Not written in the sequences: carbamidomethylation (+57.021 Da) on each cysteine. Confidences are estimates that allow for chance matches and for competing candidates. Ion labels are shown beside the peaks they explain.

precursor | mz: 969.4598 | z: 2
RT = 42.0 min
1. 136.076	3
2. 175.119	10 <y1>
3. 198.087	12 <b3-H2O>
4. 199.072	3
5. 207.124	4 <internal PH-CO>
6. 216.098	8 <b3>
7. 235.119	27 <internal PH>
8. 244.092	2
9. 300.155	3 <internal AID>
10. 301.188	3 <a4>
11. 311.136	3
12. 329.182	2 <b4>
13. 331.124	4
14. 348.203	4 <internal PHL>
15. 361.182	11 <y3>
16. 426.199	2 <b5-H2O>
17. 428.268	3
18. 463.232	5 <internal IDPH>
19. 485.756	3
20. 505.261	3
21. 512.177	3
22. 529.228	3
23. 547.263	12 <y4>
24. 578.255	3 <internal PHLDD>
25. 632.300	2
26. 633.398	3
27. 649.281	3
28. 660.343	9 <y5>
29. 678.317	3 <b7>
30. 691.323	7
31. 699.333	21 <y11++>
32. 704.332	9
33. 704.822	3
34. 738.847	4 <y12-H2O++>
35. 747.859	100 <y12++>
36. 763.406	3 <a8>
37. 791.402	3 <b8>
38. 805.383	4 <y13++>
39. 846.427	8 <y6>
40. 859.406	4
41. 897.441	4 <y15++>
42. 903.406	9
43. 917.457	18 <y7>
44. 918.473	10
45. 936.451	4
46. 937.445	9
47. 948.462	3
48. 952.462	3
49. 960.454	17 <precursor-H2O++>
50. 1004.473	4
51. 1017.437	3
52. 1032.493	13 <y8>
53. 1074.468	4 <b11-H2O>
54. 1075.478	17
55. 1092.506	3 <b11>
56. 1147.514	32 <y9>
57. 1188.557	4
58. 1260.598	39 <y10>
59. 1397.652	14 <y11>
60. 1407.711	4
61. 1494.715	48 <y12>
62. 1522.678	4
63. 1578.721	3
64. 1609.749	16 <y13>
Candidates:
#1 GSAIDPHLDDAWLWGER (prob. 0.99)
Formula: C87H124N24O27 | Error: -0.9 ppm | Source protein: Alpha-ketoglutarate-dependent dioxygenase alkB homolog 4 (ALKBH4, Q9NXW9) | Location: 163-179 | Protein's organism: Homo sapiens | Neutral mass: 1936.905 Da | Order taken from the database: G1-S2, G15-E16

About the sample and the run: Source organism: Homo sapiens. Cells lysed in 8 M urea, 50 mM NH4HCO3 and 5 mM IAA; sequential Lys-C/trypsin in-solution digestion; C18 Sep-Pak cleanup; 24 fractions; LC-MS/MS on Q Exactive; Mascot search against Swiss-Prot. Sample details: run type: fraction series; strain: MHCC97H; material: cells; health: hepatocellular carcinoma; method: Q Exactive, data-dependent LC-MS/MS; fraction: fraction 5. Precursor fragmentation: HCD.